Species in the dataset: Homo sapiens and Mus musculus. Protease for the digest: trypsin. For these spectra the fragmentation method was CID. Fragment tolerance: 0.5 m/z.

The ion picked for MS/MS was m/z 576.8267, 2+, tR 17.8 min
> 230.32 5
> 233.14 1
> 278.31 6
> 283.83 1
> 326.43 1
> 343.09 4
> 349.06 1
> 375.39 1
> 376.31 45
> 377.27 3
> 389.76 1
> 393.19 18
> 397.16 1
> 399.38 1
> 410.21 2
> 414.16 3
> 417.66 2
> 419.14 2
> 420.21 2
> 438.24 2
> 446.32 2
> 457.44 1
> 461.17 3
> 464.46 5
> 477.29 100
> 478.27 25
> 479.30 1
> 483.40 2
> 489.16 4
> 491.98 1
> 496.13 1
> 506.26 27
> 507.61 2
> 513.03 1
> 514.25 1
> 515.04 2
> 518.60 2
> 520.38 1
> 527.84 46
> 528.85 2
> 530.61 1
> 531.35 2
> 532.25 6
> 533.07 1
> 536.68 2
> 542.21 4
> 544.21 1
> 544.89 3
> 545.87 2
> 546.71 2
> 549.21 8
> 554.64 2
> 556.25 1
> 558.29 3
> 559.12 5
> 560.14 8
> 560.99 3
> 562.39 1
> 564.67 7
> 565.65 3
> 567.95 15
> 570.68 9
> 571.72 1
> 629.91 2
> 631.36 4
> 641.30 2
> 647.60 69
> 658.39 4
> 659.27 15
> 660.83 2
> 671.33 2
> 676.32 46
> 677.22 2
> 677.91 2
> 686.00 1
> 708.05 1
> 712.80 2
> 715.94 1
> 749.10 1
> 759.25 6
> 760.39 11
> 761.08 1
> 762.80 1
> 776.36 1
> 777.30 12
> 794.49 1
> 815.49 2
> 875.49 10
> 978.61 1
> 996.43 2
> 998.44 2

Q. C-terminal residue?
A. It is lysine (K).

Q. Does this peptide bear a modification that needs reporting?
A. Yes, list a TMT 6/10/11-plex tag on K8.

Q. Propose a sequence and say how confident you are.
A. YNDIAVTK[+229.1629] (0.95)

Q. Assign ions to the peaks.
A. 278.31 b2+; 376.31 y1+; 377.27 y1+ isotope; 393.19 b3+; 477.29 y2+; 478.27 y2+ isotope; 489.16 b4-NH3+; 506.26 b4+; 549.21 a5+; 559.12 b5-H2O+; 560.14 b5-NH3+; 560.99 b5-NH3+ isotope; 567.95 prec-H2O++; 647.60 y4+; 658.39 b6-H2O+; 659.27 b6-NH3+; 676.32 b6+; 677.22 b6+ isotope; 759.25 b7-H2O+; 760.39 y5+ or b7-NH3+; 777.30 b7+; 875.49 y6+